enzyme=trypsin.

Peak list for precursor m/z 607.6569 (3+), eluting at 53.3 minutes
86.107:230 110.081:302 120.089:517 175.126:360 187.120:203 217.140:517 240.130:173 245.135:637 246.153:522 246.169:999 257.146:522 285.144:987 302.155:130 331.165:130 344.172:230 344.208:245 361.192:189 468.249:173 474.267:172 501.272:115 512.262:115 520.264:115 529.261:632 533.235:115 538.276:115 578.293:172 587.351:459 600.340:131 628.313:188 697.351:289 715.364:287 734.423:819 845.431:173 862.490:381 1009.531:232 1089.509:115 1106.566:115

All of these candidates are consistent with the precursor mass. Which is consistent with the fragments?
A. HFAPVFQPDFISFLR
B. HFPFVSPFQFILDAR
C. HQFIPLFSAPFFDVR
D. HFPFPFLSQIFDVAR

B, HFPFVSPFQFILDAR.

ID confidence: 99%
Fragment matches: 246.153 y2, 474.267 y4, 529.261 b4, 587.351 y5, 628.313 b5, 697.351 b6-H2O, 715.364 b6, 734.423 y6, 862.490 y7, 1009.531 y8